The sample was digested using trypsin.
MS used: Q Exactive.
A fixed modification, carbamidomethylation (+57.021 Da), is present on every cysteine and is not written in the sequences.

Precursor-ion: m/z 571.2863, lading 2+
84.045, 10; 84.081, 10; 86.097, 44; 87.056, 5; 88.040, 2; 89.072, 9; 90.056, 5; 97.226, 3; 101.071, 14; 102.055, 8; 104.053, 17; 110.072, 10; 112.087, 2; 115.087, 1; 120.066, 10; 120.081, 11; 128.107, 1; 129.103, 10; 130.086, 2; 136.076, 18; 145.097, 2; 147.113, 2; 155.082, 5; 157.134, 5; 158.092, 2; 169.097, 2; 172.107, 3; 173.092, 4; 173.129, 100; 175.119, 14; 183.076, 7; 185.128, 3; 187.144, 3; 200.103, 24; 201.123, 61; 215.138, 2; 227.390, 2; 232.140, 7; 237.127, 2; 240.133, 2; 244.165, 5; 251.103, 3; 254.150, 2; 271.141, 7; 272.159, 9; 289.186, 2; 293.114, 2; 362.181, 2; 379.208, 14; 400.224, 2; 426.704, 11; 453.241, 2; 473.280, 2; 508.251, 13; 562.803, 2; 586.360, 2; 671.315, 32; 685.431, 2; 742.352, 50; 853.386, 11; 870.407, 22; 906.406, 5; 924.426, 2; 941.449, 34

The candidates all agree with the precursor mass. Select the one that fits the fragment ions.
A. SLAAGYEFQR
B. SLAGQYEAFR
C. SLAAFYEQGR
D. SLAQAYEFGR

Which one? D, SLAQAYEFGR.

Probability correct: 99%
Peak labels: imm E-H2O (84.045); imm L/I (86.097); imm Q (101.071); imm E (102.055); imm R-NH3 (112.087); imm F (120.081); imm Y (136.076); LA-CO internal (157.134); y1-NH3 (158.092); AQ-CO internal (172.107); a2 (173.129); y1 (175.119); LA internal (185.128); AQ internal (200.103); b2 (201.123); y2 (232.140); a3 (244.165); b3-H2O (254.150); AQA internal (271.141); b3 (272.159); YE internal (293.114); y3-NH3 (362.181); y3 (379.208); y7-H2O^2 (426.704); b5-H2O (453.241); y4 (508.251); y5 (671.315); y6 (742.352); y7-NH3 (853.386); y7 (870.407); y8-NH3 (924.426); y8 (941.449)